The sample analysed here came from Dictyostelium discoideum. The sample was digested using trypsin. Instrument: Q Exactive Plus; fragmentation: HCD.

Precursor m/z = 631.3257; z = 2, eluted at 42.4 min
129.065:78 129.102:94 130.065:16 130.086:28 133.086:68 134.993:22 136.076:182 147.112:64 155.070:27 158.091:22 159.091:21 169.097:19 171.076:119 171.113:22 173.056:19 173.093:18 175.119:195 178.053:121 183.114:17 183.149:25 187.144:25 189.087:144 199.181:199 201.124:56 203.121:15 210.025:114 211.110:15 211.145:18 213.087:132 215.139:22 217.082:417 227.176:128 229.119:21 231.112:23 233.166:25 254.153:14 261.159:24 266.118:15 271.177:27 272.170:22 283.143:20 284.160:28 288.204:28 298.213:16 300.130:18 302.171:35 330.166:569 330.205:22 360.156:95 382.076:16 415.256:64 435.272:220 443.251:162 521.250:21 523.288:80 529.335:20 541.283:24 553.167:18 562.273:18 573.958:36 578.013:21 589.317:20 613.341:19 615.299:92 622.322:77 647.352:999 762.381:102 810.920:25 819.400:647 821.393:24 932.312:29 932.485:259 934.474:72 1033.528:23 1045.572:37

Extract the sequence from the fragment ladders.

With a charge of 2+, the precursor at m/z 631.3257 amounts to 1260.637 Da as a neutral molecule.

y ions: C-terminus first, starting mass water plus a proton (19.018):
y1 175.119: +156.101 = R
y2 288.204: +113.085 = L/I
y3 435.272: +147.068 = F
y5 647.352: +212.080 = a gap consistent with D + P
y6 762.381: +115.029 = D
y7 819.400: +57.019 = G
y8 932.485: +113.085 = L/I
y9 1045.572: +113.087 = L/I
Whole peptide (MH+) minus the last y ion: 216.07 = a gap consistent with D + T, or E + S

Reading from the N-terminal end, the b series starts at a proton (1.007):
b2 217.082: +216.075 = a gap consistent with D + T, or E + S
b3 330.166: +113.084 = L/I
b4 443.251: +113.085 = L/I
b6 615.299: +172.048 = a gap consistent with D + G

These steps get as far as [216.075 Da]LLGD[212.080 Da]FLR, leaving the gaps open. Any L could be I.

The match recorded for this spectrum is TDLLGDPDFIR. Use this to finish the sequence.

TD weighs 216.075, for the gap of 216.075.
PD weighs 212.080, for the gap of 212.080.
Calculated mass 1260.635 Da; observed 1260.637 Da.

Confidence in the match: 99%
Peak labels: y5 = 647.352; y7 = 819.400; b3 = 330.166; b2 = 217.082; y8 = 932.485; y3 = 435.272; LL-28 internal = 199.181; y1 = 175.119; b4 = 443.251; a2 = 189.087; DP internal = 213.087; LL internal = 227.176; y6 = 762.381; PDF internal = 360.156; b6 = 615.299; y9^2 = 523.288; precursor-18^2 = 622.322; a4 = 415.256; DL-28 internal = 201.124; y9 = 1045.572; a3 = 302.171; y2 = 288.204; y2-17 = 271.177; FI-28 internal = 233.166; FI internal = 261.159; y1-17 = 158.091; LG internal = 171.113; DL internal = 229.119; GD internal = 173.056